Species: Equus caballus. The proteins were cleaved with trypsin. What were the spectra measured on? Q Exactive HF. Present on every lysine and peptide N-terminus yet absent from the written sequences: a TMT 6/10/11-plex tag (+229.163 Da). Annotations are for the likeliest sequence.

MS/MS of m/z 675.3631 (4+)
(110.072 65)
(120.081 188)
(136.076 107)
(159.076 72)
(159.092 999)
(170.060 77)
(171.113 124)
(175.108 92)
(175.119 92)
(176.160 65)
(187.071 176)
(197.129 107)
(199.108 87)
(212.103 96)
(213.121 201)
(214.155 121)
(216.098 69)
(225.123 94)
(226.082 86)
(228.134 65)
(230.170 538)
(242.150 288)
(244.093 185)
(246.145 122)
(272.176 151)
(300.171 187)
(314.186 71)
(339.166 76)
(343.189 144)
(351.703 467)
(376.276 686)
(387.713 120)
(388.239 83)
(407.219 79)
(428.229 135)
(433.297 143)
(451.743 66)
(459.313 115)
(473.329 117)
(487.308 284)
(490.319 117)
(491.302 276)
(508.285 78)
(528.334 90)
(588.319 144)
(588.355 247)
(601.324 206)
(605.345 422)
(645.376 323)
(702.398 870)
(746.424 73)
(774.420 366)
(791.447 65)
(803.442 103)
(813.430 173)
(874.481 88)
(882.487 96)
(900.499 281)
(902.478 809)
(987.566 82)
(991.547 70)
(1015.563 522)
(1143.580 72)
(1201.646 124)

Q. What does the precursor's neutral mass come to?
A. Mass (neutral) 2697.423 Da, computed as (m/z − 1.00728) × 4.

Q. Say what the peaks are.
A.
ion	m/z
y1	376.28
y2	491.30
y3	605.35
y4	702.40
y4^2	351.70
y5	803.44
y6	900.50
y8	1143.58
b2	388.24
b3	487.31
b4	588.36
b5	645.38
b6	774.42
b7	902.48
b8	1015.56
b9	1201.65
y3-NH3	588.32
y4-NH3^2	343.19
y6-H2O	882.49
a3	459.31
a6	746.42
a7	874.48
a8	987.57
internal TG	159.08
internal PT-CO	171.11
internal GE	187.07
internal PT	199.11
internal PN	212.10
internal QI-CO	214.16
internal NE-CO	216.10
internal NE-H2O	226.08
internal IN	228.13
internal QI	242.15
internal NE	244.09
internal IW-CO	272.18
internal IW	300.17
internal QIW	428.23
W immonium	159.09
whole tag	230.17

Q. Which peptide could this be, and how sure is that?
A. {"TGVTGEQIWLQINEPTPNDK": "99%"}

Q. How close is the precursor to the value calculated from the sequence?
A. The theoretical m/z is 675.3668, which gives an error of -5.4 ppm.

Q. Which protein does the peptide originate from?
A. Myomesin-1 (MYOM1, A0A9L0SLX0), residues 1516 to 1535.

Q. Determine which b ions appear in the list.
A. b2, b3, b4, b5, b6, b7, b8 and b9.

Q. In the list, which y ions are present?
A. y1, y2, y3, y4, y5, y6 and y8.